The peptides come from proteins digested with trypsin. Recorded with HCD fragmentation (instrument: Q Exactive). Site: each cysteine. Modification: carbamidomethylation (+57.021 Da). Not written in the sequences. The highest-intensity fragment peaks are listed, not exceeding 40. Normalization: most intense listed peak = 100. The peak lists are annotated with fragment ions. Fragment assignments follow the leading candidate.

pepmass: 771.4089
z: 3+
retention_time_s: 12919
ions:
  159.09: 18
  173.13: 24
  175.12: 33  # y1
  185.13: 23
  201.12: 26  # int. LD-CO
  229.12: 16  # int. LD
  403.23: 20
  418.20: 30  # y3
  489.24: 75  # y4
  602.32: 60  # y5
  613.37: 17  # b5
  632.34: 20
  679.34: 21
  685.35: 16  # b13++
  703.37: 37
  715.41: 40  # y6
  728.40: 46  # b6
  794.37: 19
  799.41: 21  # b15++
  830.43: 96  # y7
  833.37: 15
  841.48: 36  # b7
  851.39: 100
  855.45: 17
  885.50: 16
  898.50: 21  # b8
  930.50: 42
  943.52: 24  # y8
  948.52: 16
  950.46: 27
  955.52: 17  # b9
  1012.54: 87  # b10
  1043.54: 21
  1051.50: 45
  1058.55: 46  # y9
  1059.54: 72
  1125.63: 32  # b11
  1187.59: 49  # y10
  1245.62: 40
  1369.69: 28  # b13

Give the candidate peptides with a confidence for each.
RTEILDLGGGLEDIDLIANER
Certainty: firm, 99%
Probable co-eluting peptide: ALLWENLATQLDR, charge 2, m/z 771.92; its peaks: b2 185.13, y3 403.23, y5 632.34, y6 703.37, y8 930.50, y9 1059.54, y10 1245.62